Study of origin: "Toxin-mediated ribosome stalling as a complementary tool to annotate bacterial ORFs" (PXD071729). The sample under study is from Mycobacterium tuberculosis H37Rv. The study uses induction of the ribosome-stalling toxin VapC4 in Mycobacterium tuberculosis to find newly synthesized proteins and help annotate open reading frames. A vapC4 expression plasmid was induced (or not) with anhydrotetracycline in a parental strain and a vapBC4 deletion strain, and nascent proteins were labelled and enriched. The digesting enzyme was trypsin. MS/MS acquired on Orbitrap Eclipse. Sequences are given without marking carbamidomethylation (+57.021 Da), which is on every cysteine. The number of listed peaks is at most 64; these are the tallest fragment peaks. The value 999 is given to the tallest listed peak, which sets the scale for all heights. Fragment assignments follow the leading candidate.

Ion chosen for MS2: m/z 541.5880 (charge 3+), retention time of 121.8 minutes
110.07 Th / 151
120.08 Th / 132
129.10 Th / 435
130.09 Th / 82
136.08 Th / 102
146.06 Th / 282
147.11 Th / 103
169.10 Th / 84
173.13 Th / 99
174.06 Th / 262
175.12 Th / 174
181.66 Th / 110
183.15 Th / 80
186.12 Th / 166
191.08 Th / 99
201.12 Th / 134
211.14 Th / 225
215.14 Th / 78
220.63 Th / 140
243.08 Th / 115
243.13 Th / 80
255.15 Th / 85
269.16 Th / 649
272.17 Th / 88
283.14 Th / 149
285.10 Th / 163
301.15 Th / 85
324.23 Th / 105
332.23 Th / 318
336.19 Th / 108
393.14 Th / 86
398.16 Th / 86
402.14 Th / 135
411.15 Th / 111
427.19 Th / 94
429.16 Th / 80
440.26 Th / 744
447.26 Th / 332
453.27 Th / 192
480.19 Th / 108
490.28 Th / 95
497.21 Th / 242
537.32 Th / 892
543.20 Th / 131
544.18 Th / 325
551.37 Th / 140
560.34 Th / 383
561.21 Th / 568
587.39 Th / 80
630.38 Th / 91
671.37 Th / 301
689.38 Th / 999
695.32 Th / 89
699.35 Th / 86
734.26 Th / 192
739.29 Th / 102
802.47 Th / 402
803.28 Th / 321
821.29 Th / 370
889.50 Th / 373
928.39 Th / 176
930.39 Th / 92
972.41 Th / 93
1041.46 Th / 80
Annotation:
y1 +K	147.11
y3 +GK	332.23
y4 +D	447.26
y5 +I	560.34
y6 +E	689.38
y7 +I	802.47
y8 +S	889.50
b2 +HM(ox)	285.10
b4 +GS	429.16
b5 +D	544.18
b6 +W(kyn)	734.26
b7 +S	821.29
b7++	411.15
y1-H2O	129.10
y1-NH3	130.09
y6-H2O	671.37
y6-H2O++	336.19
b5-CH4SO	480.19
b7-H2O	803.28
b7-H2O++	402.14
int. DGK	301.15
int. SDW(kyn)	393.14
imm H	110.07
Potential peptides:
  HM(ox)GSDW(kyn)SIEIDGKK - 0.90
PTMs: oxidation on M2 and oxidation to kynurenine on W6
Chemical formula: C68H107N19O25S
Theoretical neutral mass: 1621.7406 Da
Share of listed intensity explained: 44%
Backbone bonds with an ion: 10 of 13
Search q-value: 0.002
Species: Mycobacterium tuberculosis
Order taken from the database: H1-M2, G3-S4, G12-K13